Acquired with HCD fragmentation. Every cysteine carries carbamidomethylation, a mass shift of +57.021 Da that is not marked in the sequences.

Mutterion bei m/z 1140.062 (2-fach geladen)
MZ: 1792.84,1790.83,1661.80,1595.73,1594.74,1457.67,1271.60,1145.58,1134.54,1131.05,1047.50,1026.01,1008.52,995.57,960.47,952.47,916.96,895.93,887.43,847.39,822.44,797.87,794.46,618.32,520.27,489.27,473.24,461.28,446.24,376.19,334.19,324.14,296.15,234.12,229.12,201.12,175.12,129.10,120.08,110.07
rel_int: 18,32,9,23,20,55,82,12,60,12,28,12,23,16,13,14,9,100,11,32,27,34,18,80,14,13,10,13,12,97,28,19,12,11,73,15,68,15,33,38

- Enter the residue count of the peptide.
  It contains 21 residues.

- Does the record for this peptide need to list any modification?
  No, none.

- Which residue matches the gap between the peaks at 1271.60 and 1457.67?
  Observed 186.07, residue mass 186.08, matched to tryptophan (W).

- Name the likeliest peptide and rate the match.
  VEFLPVHWHSSLGGDATGVDR - firm

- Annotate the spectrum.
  {"110.07": "immonium H", "120.08": "immonium F", "175.12": "y1", "201.12": "a2", "229.12": "b2", "296.15": "int HW-CO", "324.14": "int HW", "334.19": "int PVH", "376.19": "b3", "446.24": "y4", "461.28": "a4", "489.27": "b4", "520.27": "int PVHW", "618.32": "y6", "794.46": "a7", "797.87": "y15++", "822.44": "b7", "847.39": "y9", "895.93": "y17++", "952.47": "y18++", "960.47": "y10", "1008.52": "b8", "1026.01": "y19++", "1047.50": "y11", "1131.05": "prec-H2O++", "1134.54": "y12", "1145.58": "b9", "1271.60": "y13", "1457.67": "y14", "1594.74": "y15", "1661.80": "b15", "1790.83": "y17"}